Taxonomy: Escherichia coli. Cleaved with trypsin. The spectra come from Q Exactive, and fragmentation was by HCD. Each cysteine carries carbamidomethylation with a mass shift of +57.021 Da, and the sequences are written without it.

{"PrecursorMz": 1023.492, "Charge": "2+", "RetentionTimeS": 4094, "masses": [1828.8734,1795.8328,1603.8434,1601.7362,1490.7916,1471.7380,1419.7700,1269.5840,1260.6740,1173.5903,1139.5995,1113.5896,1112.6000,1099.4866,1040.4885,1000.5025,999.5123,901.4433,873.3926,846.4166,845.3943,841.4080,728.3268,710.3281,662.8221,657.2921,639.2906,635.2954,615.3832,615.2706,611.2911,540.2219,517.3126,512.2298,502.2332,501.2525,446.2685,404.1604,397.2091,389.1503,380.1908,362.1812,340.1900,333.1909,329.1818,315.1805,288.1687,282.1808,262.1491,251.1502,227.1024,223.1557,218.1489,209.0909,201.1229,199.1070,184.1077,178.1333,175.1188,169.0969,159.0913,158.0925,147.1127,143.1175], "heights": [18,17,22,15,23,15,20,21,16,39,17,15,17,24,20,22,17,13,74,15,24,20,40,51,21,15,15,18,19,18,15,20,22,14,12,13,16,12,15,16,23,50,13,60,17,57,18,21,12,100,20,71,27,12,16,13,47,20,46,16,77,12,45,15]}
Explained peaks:
147.1127	y1 +K
333.1909	y2 +W
446.2685	y3 +I
517.3126	y4 +A
1173.5903	y10
1795.8328	y15
251.1502	b2 +HL
380.1908	b3 +E
540.2219	b4 +C
639.2906	b5 +V
710.3281	b6 +A
873.3926	b7 +Y
1099.4866	b9 +PE
1269.5840	b11 +LG
635.2954	b11 2+
315.1805	y2-H2O
362.1812	b3-H2O
223.1557	a2
512.2298	a4
611.2911	a5
845.3943	a7
199.1070	internal-PE-CO
209.0909	internal-PE-H2O
227.1024	internal-PE
389.1503	internal-ECV
397.2091	internal-PELG
502.2332	internal-LECV
657.2921	internal-PELGME
159.0913	immonium W
Candidate: HLECVAYPELGMEAIWK
Posterior probability: 99%
Mods: only the fixed ones; Chemical formula: C93H140N22O26S2; Explained intensity: 58%; Bond coverage: 12 of 16; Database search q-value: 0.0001; Precursor neutral mass: 2044.969 Da; Order not shown by the fragments: H1-L2, P8-E9, L10-G11, M12-E13